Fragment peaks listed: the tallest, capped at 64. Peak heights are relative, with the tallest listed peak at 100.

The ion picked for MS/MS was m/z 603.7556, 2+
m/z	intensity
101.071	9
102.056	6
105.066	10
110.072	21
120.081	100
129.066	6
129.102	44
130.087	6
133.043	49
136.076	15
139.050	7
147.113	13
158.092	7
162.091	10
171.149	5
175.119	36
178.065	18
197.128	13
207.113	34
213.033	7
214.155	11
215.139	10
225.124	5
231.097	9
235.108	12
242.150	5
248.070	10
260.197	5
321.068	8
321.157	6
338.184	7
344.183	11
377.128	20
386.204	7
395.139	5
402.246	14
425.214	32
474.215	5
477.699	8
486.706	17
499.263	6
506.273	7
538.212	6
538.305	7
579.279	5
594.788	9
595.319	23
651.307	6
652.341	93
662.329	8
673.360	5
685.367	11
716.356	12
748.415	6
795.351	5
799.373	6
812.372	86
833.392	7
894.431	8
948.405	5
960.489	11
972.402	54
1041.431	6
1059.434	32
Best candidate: FSC[+57.0215]C[+57.0215]GGISYR
ID confidence: 99%
Also possible: none close
Chemical formula: C50H75N15O16S2
Matched intensity: 63%
Bond coverage: 8 of 9
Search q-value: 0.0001
Source protein: Tetraspanin-33 (Tspan33, Q8R3S2)
Position in protein: 154-163
Species: Mus musculus
Residues the ladder does not order: G6-I7
Assignments:
101.071	9	unassigned
102.056	6	unassigned
105.066	10	unassigned
110.072	21	unassigned
120.081	100	immonium F
129.066	6	unassigned
129.102	44	unassigned
130.087	6	unassigned
133.043	49	immonium C(cam)
136.076	15	immonium Y
139.050	7	unassigned
147.113	13	unassigned
158.092	7	y1-NH3+
162.091	10	unassigned
171.149	5	unassigned
175.119	36	y1+
178.065	18	unassigned
197.128	13	unassigned
207.113	34	a2+
213.033	7	unassigned
214.155	11	unassigned
215.139	10	unassigned
225.124	5	unassigned
231.097	9	unassigned
235.108	12	b2+
242.150	5	unassigned
248.070	10	int(SC[+57.0215])
260.197	5	unassigned
321.068	8	int(C[+57.0215]C[+57.0215])
321.157	6	y2-NH3+
338.184	7	y2+
344.183	11	unassigned
377.128	20	b3-H2O+
386.204	7	unassigned
395.139	5	b3+
402.246	14	unassigned
425.214	32	y3+
474.215	5	unassigned
477.699	8	y8-H2O++
486.706	17	y8++
499.263	6	unassigned
506.273	7	unassigned
538.212	6	unassigned
538.305	7	unassigned
579.279	5	unassigned
594.788	9	unassigned
595.319	23	y5+
651.307	6	unassigned
652.341	93	y6+
662.329	8	unassigned
673.360	5	unassigned
685.367	11	unassigned
716.356	12	unassigned
748.415	6	unassigned
795.351	5	y7-NH3+
799.373	6	unassigned
812.372	86	y7+
833.392	7	unassigned
894.431	8	unassigned
948.405	5	unassigned
960.489	11	unassigned
972.402	54	y8+
1041.431	6	y9-H2O+
1059.434	32	y9+

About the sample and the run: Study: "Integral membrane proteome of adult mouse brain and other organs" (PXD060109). Origin (species): Mus musculus. Recorded for this sample: genotype: wild type; material: kidney; extract: integral membrane fraction (carbonate-extracted); time: adult. Digestion was done with trypsin.